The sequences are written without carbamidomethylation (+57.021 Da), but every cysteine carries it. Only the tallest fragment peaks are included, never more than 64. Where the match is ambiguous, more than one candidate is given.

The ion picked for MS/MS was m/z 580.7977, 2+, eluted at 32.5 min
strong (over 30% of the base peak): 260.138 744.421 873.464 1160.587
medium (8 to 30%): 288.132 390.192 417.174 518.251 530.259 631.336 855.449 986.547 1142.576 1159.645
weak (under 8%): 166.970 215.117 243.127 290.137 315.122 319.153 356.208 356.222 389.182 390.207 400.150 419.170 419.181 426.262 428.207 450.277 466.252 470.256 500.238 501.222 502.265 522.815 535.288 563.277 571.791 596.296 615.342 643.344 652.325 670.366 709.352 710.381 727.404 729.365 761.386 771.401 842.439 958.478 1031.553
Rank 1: (+43.01)-MIELLQADGK (fairly high)
Modified residues: carbamylation on the N-terminus; Error: -8.5 ppm; Explained intensity: 84%; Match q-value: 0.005; Observed mass: 1159.581 Da; Order not fixed by the main ion series: D8-K10
Annotation:
319.15  y3+
390.19  y4+
518.25  y5+
631.34  y6+
744.42  y7+
873.46  y8+
986.55  y9+
288.13  b2+
417.17  b3+
530.26  b4+
643.34  b5+
771.40  b6+
842.44  b7+
500.24  y5-H2O+
501.22  y5-NH3+
727.40  y7-NH3+
855.45  y8-H2O+
260.14  a2+
389.18  a3+
502.27  a4+
571.79  precursor-H2O++
1160.59  precursor+
428.21  int LQAD

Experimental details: Proteins were cut into peptides with trypsin.